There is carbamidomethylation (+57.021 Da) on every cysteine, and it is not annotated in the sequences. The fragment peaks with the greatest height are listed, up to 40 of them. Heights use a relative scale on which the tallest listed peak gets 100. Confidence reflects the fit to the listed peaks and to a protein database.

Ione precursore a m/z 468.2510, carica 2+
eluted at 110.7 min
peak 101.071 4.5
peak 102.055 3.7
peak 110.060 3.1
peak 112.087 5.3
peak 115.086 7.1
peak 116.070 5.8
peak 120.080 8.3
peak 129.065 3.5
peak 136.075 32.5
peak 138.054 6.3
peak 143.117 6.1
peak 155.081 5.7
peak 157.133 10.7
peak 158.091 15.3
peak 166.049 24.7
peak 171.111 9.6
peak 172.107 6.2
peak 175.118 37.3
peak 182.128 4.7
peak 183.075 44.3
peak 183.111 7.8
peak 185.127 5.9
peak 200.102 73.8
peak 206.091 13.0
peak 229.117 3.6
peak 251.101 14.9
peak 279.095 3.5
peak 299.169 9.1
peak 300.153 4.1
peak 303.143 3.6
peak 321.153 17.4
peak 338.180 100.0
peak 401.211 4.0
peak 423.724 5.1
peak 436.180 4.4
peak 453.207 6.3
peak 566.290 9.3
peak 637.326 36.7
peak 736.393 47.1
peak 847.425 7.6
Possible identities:
#1 AQVAIDYR	99%
Mods: none
Formula: C41H66N12O13
Calculated monoisotopic mass: 934.4872 Da
Precursor mass error: +0.2 ppm
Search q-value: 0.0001
From protein: UNC-52/Perlecan, putative (Bm8494, A0A4E9FES7)
Stretches of unproven order: A1-Q2
Assignments: 338.18: y2 | 200.10: b2 | 736.39: y6 | 183.08: b2-NH3 | 175.12: y1 | 637.33: y5 | 136.08: Imm-Y | 321.15: y2-NH3 | 158.09: y1-NH3 | 251.10: internal-DY-CO | 157.13: internal-AI-CO | 171.11: internal-VA | 566.29: y4 | 299.17: b3 | 847.43: y7-NH3 | 453.21: y3 | 172.11: a2 | 143.12: internal-VA-CO | 185.13: internal-AI | 112.09: Imm-R-NH3 | 423.72: y7-H2O(2+) | 101.07: Imm-Q | 436.18: y3-NH3 | 300.15: internal-AID | 229.12: internal-ID | 279.10: internal-DY

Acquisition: The sample derives from Brugia malayi. Experimental condition: material: whole worms; time: adult male; treatment: PNGase F deglycosylation in 18O water; extract: total tryptic peptides (no enrichment). The protein sample was treated with trypsin for digestion. The instrument used was Q Exactive.